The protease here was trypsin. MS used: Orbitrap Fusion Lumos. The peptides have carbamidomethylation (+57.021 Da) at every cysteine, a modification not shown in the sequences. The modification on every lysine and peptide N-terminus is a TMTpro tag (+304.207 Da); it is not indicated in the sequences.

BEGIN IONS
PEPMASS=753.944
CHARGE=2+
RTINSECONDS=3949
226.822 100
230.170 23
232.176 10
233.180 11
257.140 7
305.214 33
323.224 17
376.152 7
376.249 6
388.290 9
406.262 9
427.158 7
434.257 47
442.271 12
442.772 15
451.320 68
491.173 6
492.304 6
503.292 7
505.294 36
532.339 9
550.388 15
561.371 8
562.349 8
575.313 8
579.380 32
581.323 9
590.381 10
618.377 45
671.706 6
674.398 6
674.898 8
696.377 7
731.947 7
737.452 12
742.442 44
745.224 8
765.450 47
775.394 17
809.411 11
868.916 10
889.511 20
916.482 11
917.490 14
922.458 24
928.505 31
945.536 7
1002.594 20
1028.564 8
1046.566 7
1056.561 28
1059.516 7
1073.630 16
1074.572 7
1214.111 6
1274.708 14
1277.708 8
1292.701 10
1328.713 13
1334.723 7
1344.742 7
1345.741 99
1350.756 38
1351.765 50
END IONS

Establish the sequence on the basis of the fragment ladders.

The precursor at m/z 753.944, charge 2+, has a neutral mass of 1505.873 Da.

y series from the C-terminal end, starting value H2O + H+ (19.018):
y1 451.320: +432.302 = K(+304.21)
y2 579.380: +128.060 = Q
y3 742.442: +163.062 = Y
y4 889.511: +147.069 = F
y5 1002.594: +113.083 = L/I
y6 1073.630: +71.036 = A
What is left from the last y ion to MH+: 433.25 = E with the terminal +304.21

b series, N-terminal residue first, counted from a proton (1.007):
b1 434.257: +433.250 = E with the terminal +304.21
b2 505.294: +71.037 = A
b3 618.377: +113.083 = L/I
b4 765.450: +147.073 = F
b5 928.505: +163.055 = Y
b6 1056.561: +128.056 = Q
Beyond the last b ion, up to the whole peptide (MH+, less water): 432.31 = K(+304.21)

The matching sequence is EALFYQK, which has a calculated mass of 1505.874 Da. Caveat: nothing in these steps tells L from I.

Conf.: firm
Ions assigned:
mz,ion
305.21,intact tag
406.26,a1+
434.26,b1+
451.32,y1+
505.29,b2+
561.37,y2-H2O+
562.35,y2-NH3+
579.38,y2+
590.38,a3+
618.38,b3+
737.45,a4+
742.44,y3+
765.45,b4+
889.51,y4+
928.51,b5+
1002.59,y5+
1056.56,b6+
1073.63,y6+